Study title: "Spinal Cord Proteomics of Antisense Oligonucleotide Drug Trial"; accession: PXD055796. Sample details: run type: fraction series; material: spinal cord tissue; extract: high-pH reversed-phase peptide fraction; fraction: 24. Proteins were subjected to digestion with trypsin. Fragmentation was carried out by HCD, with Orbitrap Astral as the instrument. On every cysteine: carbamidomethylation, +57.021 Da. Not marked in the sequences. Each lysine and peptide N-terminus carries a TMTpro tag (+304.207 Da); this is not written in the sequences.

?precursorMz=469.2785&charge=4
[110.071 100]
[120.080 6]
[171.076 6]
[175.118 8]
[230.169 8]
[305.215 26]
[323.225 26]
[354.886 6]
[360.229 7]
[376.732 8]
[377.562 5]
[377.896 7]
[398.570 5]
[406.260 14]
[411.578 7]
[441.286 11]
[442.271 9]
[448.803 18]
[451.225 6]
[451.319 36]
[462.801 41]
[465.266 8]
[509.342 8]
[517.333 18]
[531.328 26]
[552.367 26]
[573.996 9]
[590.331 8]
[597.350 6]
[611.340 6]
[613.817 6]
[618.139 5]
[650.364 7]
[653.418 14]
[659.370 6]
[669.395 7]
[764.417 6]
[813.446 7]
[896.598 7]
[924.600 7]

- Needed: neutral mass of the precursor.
  The calculation (m/z − 1.00728) × 4 returns 1873.085 Da.

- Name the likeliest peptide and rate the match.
  RPPGVLHCTTK (almost certain, 99%)

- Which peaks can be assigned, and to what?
  451.319 (y1) | 552.367 (y2) | 653.418 (y3) | 813.446 (y4) | 406.260 (b5++) | 924.600 (b6) | 462.801 (b6++) | 531.328 (b7++) | 611.340 (b8++) | 650.364 (y9-NH3++) | 896.598 (a6) | 110.071 (immonium H) | 305.215 (cleaved tag)

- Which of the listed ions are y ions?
  y1, y2, y3 and y4.

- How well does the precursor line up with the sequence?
  Error in ppm: -0.2 (calculated m/z 469.2786).

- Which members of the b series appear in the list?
  b5, b6, b7 and b8.